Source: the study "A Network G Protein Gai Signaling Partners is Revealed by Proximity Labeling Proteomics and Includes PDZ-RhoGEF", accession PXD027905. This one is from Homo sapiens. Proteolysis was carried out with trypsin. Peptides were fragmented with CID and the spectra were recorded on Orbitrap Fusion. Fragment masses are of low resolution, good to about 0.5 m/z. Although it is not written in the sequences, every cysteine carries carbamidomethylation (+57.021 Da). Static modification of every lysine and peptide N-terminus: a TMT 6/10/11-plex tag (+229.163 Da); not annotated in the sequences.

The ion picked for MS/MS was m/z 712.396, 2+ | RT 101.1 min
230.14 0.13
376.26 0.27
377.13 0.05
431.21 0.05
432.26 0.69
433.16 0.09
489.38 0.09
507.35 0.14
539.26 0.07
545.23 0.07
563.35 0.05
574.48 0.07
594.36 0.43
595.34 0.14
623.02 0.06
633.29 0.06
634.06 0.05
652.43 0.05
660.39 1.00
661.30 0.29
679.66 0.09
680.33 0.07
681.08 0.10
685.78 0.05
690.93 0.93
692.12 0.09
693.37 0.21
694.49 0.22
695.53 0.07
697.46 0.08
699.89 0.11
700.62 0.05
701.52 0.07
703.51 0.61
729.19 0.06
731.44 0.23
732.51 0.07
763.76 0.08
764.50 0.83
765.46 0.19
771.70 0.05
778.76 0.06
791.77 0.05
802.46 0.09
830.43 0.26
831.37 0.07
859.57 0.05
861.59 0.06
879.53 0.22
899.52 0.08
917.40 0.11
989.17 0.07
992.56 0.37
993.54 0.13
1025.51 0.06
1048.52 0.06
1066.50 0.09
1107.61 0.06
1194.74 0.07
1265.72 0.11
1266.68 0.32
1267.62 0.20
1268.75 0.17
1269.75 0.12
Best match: SDLDAVSMK
Posterior probability: 0.99
Mods: only the fixed ones; Explained intensity: 63%; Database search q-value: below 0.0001; Source protein: Microtubule-actin cross-linking factor 1, isoforms 1/2/3/4/5 (MACF1, Q9UPN3); Protein positions: 1106-1114; Precursor neutral mass: 1422.777 Da; Order not fixed by the main ion series: none
Annotation:
y1	376.26
y2	507.35
y3	594.36
y4	693.37
y5	764.50
y6	879.53
y7	992.56
y8	1107.61
b2	432.26
b4	660.39
b5	731.44
b6	830.43
b7	917.40
b8	1048.52
y2-H2O	489.38
y6-H2O	861.59
y6-H2O++	431.21
b7-H2O	899.52
a6	802.46
prec-H2O++	703.51
y1 isotope	377.13
b2 isotope	433.16
y3 isotope	595.34
b4 isotope	661.30
b5 isotope	732.51
y5 isotope	765.46
b6 isotope	831.37
y7 isotope	993.54